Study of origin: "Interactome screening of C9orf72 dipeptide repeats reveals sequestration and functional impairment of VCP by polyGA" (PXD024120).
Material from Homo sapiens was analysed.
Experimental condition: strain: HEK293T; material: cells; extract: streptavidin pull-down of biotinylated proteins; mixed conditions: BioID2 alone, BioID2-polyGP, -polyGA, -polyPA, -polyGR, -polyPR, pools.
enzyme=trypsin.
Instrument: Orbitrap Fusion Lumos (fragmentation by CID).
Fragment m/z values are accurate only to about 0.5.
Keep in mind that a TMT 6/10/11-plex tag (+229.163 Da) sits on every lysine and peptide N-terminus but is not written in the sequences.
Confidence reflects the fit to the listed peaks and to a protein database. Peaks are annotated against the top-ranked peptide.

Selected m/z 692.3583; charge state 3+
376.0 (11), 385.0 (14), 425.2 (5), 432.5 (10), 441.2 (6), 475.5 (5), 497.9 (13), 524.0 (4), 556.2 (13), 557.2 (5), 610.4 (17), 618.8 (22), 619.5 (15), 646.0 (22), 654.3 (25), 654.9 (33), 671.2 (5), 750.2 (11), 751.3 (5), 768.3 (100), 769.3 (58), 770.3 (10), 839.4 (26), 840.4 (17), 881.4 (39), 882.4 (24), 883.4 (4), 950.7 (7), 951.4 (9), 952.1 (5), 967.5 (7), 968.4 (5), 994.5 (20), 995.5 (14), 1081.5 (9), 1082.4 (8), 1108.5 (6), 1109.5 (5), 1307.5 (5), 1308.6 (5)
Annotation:
y3 425.2
y4 556.2
y5 671.2
y7 839.4
y8 967.5
y9 1081.5
b5 881.4
b5++ 441.2
b6 994.5
b6++ 497.9
b7 1108.5
b8++ 618.8
b14++ 951.4
y11++ or b9++ 654.3
b4-H2O or y6-H2O 750.2
y6 or b4 768.3
y4 isotope 557.2
y7 isotope 840.4
y8 isotope 968.4
b6 isotope 995.5
y9 isotope 1082.4
b7 isotope 1109.5
Proposed peptides:
- Q[Ammonia-loss]YYTLLNQAPDMLHR, 60%
- something else, 40%
Measured neutral mass: 2074.053 Da